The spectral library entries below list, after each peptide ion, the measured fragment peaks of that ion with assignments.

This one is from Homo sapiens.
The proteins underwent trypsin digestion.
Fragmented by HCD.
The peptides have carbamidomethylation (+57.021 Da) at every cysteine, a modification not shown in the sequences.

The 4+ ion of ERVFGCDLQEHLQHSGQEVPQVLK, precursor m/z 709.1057
710.904(100%)
584.374(12%) = y5
717.993(10%) = b18(3+) 13C
864.363(9%) = b7
705.101(7%) = precursor-NH3(4+) 13C
717.658(7%) = b18(3+)
705.351(6%) = precursor-NH3(4+) 13C2
110.071(6%) = imm. H
704.849(6%) = precursor-NH3(4+)
1157.588(6%)
226.118(5%)
147.112(5%) = y1
136.075(5%)
325.186(5%) = internal-VPQ
807.377(4%) = b13(2+) 13C
129.102(4%) = y1-H2O
750.682(4%) = b19(3+)
1270.672(4%)
806.878(4%) = b13(2+)
994.528(4%)
260.196(4%) = y2
831.462(4%)
704.601(4%) = precursor-H2O(4+)
1125.522(3%) = b19(2+)
674.646(3%) = b17(3+)
812.487(3%) = y7
151.137(3%)
130.086(3%) = y1-NH3
997.573(3%) = y9
977.453(3%) = b8
1075.988(2%) = b18(2+)
683.443(2%) = y6
264.221(2%)
101.071(2%) = imm. Q
800.934(2%) = y14(2+) 13C
115.087(2%)
1171.646(2%)
686.307(2%) = b11(2+)
612.950(2%) = b15(3+)
1234.548(2%) = b10
875.403(2%) = b14(2+)
632.293(2%)
800.429(2%) = y14(2+)
120.081(2%) = imm. F
133.127(2%)
825.718(2%) = b21(3+)
657.354(2%) = y17(3+)
711.981(2%)
741.347(2%)
743.353(1%)
534.289(1%) = y10-NH3(2+)
497.769(1%)
665.310(1%)
638.298(1%)
928.975(1%) = y16(2+)
978.442(1%)
292.691(1%) = y5(2+)
745.010(1%)
1105.499(1%) = b9
590.343(1%)
861.404(1%)
864.952(1%) = y15(2+)
793.386(1%)
438.270(1%) = internal-PQVL
Confidence: confident, 99%